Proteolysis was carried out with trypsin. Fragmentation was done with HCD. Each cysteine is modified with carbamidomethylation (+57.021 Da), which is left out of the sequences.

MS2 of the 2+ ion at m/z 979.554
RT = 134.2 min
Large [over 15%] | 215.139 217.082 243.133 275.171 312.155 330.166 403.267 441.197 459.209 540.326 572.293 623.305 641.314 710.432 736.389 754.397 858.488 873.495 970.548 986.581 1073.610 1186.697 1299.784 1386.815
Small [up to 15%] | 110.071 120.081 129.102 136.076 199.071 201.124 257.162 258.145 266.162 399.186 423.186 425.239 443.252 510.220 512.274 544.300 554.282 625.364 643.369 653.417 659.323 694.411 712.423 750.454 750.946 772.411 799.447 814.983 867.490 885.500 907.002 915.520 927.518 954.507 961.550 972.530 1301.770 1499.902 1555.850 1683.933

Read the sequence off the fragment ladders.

The precursor ion (m/z 979.554, charge 2+) has a neutral mass of 1957.093 Da.

y-ion ladder, read starting at the C-terminus, from H2O plus a proton (19.018):
y2 275.171: +256.153 = a gap (could be K + Q, in either order)
y3 403.267: +128.096 = K
y4 540.326: +137.059 = H
y5 653.417: +113.091 = L/I
y6 710.432: +57.015 = G
y7 873.495: +163.063 = Y
y8 986.581: +113.086 = L/I
y9 1073.610: +87.029 = S
y10 1186.697: +113.087 = L/I
y11 1299.784: +113.087 = L/I
y12 1386.815: +87.031 = S
y13 1499.902: +113.087 = L/I
MH+ minus the last y ion: 458.20 = an unassigned stretch

With a proton (1.007) as the starting point, the b ladder from the N-terminus reads:
b2 243.133: +242.126 = a gap (could be E + L/I, or K + N, in either order)
b3 330.166: +87.033 = S
b4 459.209: +129.043 = E
b5 572.293: +113.084 = L/I
b6 659.323: +87.030 = S
b7 772.411: +113.088 = L/I
b8 885.500: +113.089 = L/I
b9 972.530: +87.030 = S
b? 1555.850: +583.320 = an unassigned stretch
b? 1683.933: +128.083 = K
(MH+ - H2O) less the final b ion: 256.16 = a gap (could be K + Q, in either order)

Reading, N- to C-terminus: [242.126]SELSLLSLYGLHK[256.153] (unresolved stretches are given as masses). Read L as L or I.

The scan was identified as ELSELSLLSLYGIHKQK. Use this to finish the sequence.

242.126 = EL (calculated 242.127)
256.153 = QK (calculated 256.154)
The peptide's calculated mass is 1957.088 Da.

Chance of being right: 99%
Assignments: 110.071 (Imm-H), 129.102 (y1-H2O), 136.076 (Imm-Y), 199.071 (int(SE-H2O)), 201.124 (int(LS)), 215.139 (a2), 217.082 (int(SE)), 243.133 (b2), 257.162 (y2-H2O), 258.145 (y2-NH3), 266.162 (int(HK)), 275.171 (y2), 312.155 (b3-H2O), 330.166 (b3), 403.267 (y3), 441.197 (b4-H2O), 443.252 (int(LSEL)), 459.209 (b4), 540.326 (y4), 544.300 (a5), 554.282 (b5-H2O), 572.293 (b5), 641.314 (b6-H2O), 653.417 (y5), 659.323 (b6), 710.432 (y6), 750.454 (y13(2+)), 754.397 (b7-H2O), 772.411 (b7), 814.983 (y14(2+)), 858.488 (y15(2+)), 867.490 (b8-H2O), 873.495 (y7), 885.500 (b8), 954.507 (b9-H2O), 970.548 (precursor-H2O(2+)), 972.530 (b9), 986.581 (y8), 1073.610 (y9), 1186.697 (y10), 1299.784 (y11), 1386.815 (y12), 1499.902 (y13), 1555.850 (b14), 1683.933 (b15)